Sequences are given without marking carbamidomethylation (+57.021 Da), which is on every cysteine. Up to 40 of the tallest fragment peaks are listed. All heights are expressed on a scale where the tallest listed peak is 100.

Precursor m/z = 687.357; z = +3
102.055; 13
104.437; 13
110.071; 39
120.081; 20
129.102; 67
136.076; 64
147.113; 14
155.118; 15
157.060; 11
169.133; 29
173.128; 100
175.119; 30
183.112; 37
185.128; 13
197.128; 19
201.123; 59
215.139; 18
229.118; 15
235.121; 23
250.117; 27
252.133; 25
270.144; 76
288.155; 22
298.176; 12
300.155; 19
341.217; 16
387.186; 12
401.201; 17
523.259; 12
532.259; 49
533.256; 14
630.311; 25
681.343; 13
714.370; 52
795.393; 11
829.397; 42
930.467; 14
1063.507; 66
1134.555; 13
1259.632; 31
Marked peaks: 147.113 is y1 +K, 341.217 is y3 +PP, 714.370 is y6 +GCR, 829.397 is y7 +N[+0.9840], 1063.507 is y9 +PH, 532.259 is y9++, 1259.632 is y11 +PV, 930.467 is y17++, 201.123 is b2 +IS, 288.155 is b3 +S, 129.102 is y1-H2O, 183.112 is b2-H2O, 270.144 is b3-H2O, 173.128 is a2, 169.133 is int(PV-CO), 185.128 is int(IA), 197.128 is int(PV), 215.139 is int(IT), 229.118 is int(DI), 235.121 is int(PH), 298.176 is int(TPV), 300.155 is int(IAD), 387.186 is int(SIAD), 401.201 is int(ADIT), 110.071 is immonium H
Top hit: ISSIADITPVPHN[+0.9840]GCRPPK (prob. 90%)
Mods: deamidation on N13
Elemental formula: C89H146N26O28S
Calculated monoisotopic mass: 2059.0521 Da
Matched intensity: 74%
Bond coverage: 8 of 18
Source protein: Small ribosomal subunit protein uS11 (rpsK, Q7WR99)
Neutral mass: 2059.049 Da
Residues the ladder does not order: I1-S2, I4-T8, P9-V10, P11-H12, G14-R16

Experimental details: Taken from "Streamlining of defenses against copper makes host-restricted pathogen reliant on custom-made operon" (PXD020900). The sample was obtained from Bordetella bronchiseptica. Enzymatic digestion was performed using trypsin. For these measurements the instrument was Q Exactive.